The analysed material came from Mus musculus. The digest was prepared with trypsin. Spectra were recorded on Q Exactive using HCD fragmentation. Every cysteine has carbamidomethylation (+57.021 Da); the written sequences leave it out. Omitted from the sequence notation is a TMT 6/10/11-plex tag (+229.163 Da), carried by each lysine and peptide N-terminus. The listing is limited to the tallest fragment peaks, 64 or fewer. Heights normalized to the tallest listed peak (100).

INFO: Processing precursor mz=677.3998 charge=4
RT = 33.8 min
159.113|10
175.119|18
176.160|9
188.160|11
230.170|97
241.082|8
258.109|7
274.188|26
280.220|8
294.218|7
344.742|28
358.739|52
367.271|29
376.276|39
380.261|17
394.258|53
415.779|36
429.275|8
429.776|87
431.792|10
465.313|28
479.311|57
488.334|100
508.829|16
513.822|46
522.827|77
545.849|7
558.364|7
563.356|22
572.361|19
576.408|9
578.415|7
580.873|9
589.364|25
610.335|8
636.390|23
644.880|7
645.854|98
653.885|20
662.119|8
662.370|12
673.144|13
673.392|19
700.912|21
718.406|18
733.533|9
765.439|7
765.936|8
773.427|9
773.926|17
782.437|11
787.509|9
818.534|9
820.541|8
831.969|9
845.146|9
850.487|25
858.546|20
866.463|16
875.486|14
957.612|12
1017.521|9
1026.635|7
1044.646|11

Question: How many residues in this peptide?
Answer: The peptide is 16 residues long.

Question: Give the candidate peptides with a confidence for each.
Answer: KEAAVSVQEESDLEKK
ID confidence: confident

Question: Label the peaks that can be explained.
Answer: 376.28 = y1; 733.53 = y2; 367.27 = y2^2; 431.79 = y3^2; 488.33 = y4^2; 545.85 = y5^2; 589.36 = y6^2; 653.89 = y7^2; 718.41 = y8^2; 782.44 = y9^2; 831.97 = y10^2; 875.49 = y11^2; 294.22 = b1^2; 358.74 = b2^2; 787.51 = b3; 394.26 = b3^2; 858.55 = b4; 429.78 = b4^2; 957.61 = b5; 479.31 = b5^2; 1044.65 = b6; 522.83 = b6^2; 572.36 = b7^2; 636.39 = b8^2; 700.91 = b9^2; 765.44 = b10^2; 866.46 = b12^2; 644.88 = y7-H2O^2; 773.43 = y9-H2O^2; 773.93 = y9-NH3^2; 1026.64 = b6-H2O; 513.82 = b6-H2O^2; 563.36 = b7-H2O^2; 673.14 = precursor-NH3^4; 258.11 = QE internal; 230.17 = whole tag; 673.39 = precursor-NH3^4 13C; 765.94 = b10^2 13C

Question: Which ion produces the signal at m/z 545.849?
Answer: m/z 545.849: y5^2, the last 5 residues (DLEKK), charge 2+.

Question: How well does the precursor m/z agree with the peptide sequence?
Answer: theoretical_mz=677.3978; error=+2.9 ppm.

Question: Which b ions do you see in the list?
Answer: b1, b2, b3, b4, b5, b6, b7, b8, b9, b10 and b12.

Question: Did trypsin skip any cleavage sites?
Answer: n = 2; after K1 and K15.